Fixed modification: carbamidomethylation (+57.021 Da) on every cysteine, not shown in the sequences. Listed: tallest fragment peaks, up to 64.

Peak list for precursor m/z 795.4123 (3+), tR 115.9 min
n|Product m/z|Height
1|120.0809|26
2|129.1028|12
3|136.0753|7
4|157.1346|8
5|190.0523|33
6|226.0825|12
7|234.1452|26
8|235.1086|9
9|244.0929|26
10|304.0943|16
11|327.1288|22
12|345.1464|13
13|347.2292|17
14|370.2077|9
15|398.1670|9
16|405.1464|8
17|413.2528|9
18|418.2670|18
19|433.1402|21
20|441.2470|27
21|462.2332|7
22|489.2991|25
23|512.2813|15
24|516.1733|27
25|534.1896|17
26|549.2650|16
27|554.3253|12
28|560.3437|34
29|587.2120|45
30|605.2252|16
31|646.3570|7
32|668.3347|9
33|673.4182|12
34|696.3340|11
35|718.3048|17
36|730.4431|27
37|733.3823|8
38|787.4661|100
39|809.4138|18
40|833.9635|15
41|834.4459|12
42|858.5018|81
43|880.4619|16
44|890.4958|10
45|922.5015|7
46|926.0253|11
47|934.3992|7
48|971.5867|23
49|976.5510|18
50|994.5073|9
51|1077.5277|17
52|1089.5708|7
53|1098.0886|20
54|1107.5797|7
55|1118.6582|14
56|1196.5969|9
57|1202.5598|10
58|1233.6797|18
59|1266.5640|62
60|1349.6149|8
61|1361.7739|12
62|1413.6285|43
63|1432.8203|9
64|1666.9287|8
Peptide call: (ac)-M(ox)NETAISFAKDFLAGGIAAAISK
Confidence in the match: very high
Modifications: acetylation on the N-terminus and oxidation on M1
Theoretical neutral mass: 2383.2093 Da
Mass error: +2.4 ppm
Bond coverage: 20 of 22
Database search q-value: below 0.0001
Neutral mass: 2383.215 Da
Order not fixed by the main ion series: S7-F8, S22-K23
Peak assignments: [(234.1452, "y2+"), (347.2292, "y3+"), (418.2670, "y4+"), (489.2991, "y5+"), (560.3437, "y6+"), (673.4182, "y7+"), (730.4431, "y8+"), (787.4661, "y9+"), (858.5018, "y10+"), (971.5867, "y11+"), (1118.6582, "y12+"), (1233.6797, "y13+"), (1361.7739, "y14+"), (1432.8203, "y15+"), (1666.9287, "y17+"), (833.9635, "y17++"), (890.4958, "y18++"), (926.0253, "y19++"), (976.5510, "y20++"), (1098.0886, "y22++"), (190.0523, "b1+"), (304.0943, "b2+"), (433.1402, "b3+"), (534.1896, "b4+"), (605.2252, "b5+"), (718.3048, "b6+"), (1266.5640, "b11+"), (1413.6285, "b12+"), (129.1028, "y1-H2O+"), (1089.5708, "y22-NH3++"), (516.1733, "b4-H2O+"), (587.2120, "b5-H2O+"), (934.3992, "b8-H2O+"), (1202.5598, "b11-CH4SO+"), (405.1464, "a3+"), (226.0825, "NE-H2O internal"), (235.1086, "SF internal"), (244.0929, "NE internal"), (462.2332, "FAKD internal"), (120.0809, "imm(F)")]

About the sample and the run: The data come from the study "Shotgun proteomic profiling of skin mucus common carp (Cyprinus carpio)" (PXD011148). The origin of the sample is Cyprinus carpio. Sample details: material: skin mucus; treatment: non-exposed control; group: non-exposed control. The sample was digested using trypsin. MS instrument: TripleTOF 5600.